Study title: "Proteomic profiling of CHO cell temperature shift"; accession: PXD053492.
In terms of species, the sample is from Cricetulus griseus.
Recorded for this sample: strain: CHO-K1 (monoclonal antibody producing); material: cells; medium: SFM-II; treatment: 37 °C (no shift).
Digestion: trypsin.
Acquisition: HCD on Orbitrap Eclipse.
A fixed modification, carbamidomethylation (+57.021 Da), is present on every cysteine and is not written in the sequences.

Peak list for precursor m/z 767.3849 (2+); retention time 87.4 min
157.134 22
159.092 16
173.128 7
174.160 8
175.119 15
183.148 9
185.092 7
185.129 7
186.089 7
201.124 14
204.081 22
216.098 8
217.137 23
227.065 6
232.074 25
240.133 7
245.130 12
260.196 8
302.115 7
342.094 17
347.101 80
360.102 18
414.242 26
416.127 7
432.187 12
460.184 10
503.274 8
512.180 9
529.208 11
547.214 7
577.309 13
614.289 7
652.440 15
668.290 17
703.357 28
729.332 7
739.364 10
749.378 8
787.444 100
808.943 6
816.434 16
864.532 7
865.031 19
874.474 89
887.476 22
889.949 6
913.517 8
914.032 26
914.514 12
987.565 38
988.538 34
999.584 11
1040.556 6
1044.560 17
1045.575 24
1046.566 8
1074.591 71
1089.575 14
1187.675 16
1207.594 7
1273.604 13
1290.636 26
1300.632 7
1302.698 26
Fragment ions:
internal LS-CO 173.13
y(1) 175.12
internal SP 185.09
internal LS 201.12
a(2) 204.08
b(2) 232.07
internal PAA 240.13
b(3) 347.10
y(4) 414.24
a(4) 432.19
b(4) 460.18
b(5)-H2O 529.21
b(5) 547.21
y(5) 577.31
y(7) 787.44
y(8) 874.47
y(9) 987.57
y(10) 1074.59
y(11) 1187.68
y(12) 1302.70
Candidates, best first:
1) CADLSLSPIYPAAR	confident
Mods: only the fixed ones | Matched intensity: 51% | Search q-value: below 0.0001
Probably mixed in: MLSNTTAIAEAWAR [z=2] - b(2) 245.13, y(4) 503.27, y(7) 816.43, y(8) 887.48, y(12) 1290.64